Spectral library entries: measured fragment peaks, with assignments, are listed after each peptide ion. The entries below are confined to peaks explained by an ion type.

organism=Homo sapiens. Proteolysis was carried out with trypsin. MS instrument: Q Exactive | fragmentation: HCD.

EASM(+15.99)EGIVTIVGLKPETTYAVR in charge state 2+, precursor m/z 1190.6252
[175.12:1.00] = y1
[364.12:0.04] = internal SM(+15.99)E
[417.14:0.05] = b4-H2O
[421.14:0.04] = internal SM(+15.99)EG
[435.15:0.04] = b4
[546.19:0.07] = b5-H2O
[564.20:0.04] = b5
[603.21:0.16] = b6-H2O
[621.22:0.08] = b6
[670.30:0.08] = b7-CH4SO
[706.31:0.08] = a7
[710.38:0.08] = y6
[716.29:0.15] = b7-H2O
[734.30:0.15] = b7
[769.37:0.04] = b8-CH4SO
[774.44:0.05] = y14++
[815.36:0.08] = b8-H2O
[823.97:0.07] = y15++
[833.37:0.11] = b8
[909.03:0.07] = y17++
[916.41:0.10] = b9-H2O
[934.42:0.06] = b9
[936.48:0.83] = y8
[1029.49:0.08] = b10-H2O
[1064.57:0.36] = y9
[1128.55:0.06] = b11-H2O
[1158.62:0.48] = p-CH4SO++
[1159.12:0.79] = p-CH4SO++ isotope
[1177.65:0.11] = y10
[1181.62:0.11] = p-H2O++
[1182.12:0.20] = p-H2O++ isotope
[1234.68:0.72] = y11
[1333.74:0.61] = y12
[1446.83:0.22] = y13
[1547.88:0.44] = y14
[1646.94:0.31] = y15
[1817.06:0.06] = y17
Estimated confidence: near certain, 99%